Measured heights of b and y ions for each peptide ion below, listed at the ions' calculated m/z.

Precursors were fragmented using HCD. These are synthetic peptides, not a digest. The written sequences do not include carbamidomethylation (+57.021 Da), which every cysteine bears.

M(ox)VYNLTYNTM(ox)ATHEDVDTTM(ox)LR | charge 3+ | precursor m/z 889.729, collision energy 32
175.1190 / 23.9 y1
247.1111 / 100.0 b2
410.1744 / 62.5 b3
435.2384 / 5.7 y3
524.2173 / 30.7 b4
616.7824 / 13.6 y10++
667.3063 / 10.2 y11++
738.3491 / 7.1 b6
752.3607 / 17.9 y6
776.3425 / 9.2 y13++
826.8663 / 17.6 y14++
851.4291 / 19.7 y7
883.8878 / 26.2 y15++
901.4124 / 14.0 b7
965.4195 / 34.6 y16++
966.4561 / 31.6 y8
1015.9271 / 57.6 b17++
1015.9434 / 57.6 y17++
1066.4509 / 5.0 b18++
1072.4854 / 28.2 y18++
1095.4987 / 41.0 y9
1129.5068 / 23.5 y19++
1211.0385 / 26.2 y20++
1232.5576 / 32.2 y10
1333.6052 / 24.0 y11
1334.5756 / 7.9 b11
1404.6423 / 20.6 y12
1551.6777 / 4.9 y13

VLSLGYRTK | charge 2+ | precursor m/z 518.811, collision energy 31
147.1128 / 3.6 y1
213.1598 / 23.3 b2
248.1605 / 1.7 y2
300.1918 / 10.8 b3
312.6768 / 0.4 y5++
369.2189 / 3.5 y6++
404.2616 / 0.9 y3
412.7349 / 19.5 y7++
469.2769 / 15.5 y8++
567.3250 / 4.7 y4
624.3464 / 38.5 y5
737.4304 / 18.1 y6
824.4625 / 100.0 y7
890.5094 / 0.6 b8
937.5466 / 9.5 y8

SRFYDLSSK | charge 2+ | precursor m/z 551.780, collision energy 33
147.1128 / 22.0 y1
234.1448 / 29.6 y2
244.1404 / 5.5 b2
321.1768 / 16.1 y3
335.1532 / 1.9 b5++
391.2088 / 2.5 b3
391.6952 / 0.7 b6++
434.2609 / 15.6 y4
435.2112 / 1.1 b7++
549.2878 / 2.5 y5
554.2722 / 4.8 b4
669.2991 / 100.0 b5
712.3512 / 2.5 y6
782.3832 / 23.4 b6
859.4196 / 6.5 y7
869.4152 / 20.8 b7
956.4472 / 10.0 b8

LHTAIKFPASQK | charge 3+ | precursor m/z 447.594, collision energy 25
147.1128 / 6.3 y1
251.1503 / 42.5 b2
265.6503 / 57.7 y5++
275.1714 / 1.2 y2
332.7107 / 1.1 b6++
339.1845 / 23.3 y6++
352.1979 / 6.8 b3
362.2034 / 7.6 y3
403.2320 / 4.6 y7++
406.2449 / 23.5 b7++
423.2350 / 13.6 b4
433.2405 / 10.7 y4
454.7713 / 1.4 b8++
459.7740 / 4.9 y8++
495.2926 / 7.0 y9++
530.2933 / 100.0 y5
533.8058 / 1.2 b10++
536.3191 / 22.3 b5
545.8164 / 56.7 y10++
597.8351 / 1.7 b11++
614.3458 / 11.5 y11++
664.4141 / 8.2 b6
677.3617 / 24.0 y6
805.4567 / 6.3 y7
811.4825 / 6.3 b7
918.5407 / 2.2 y8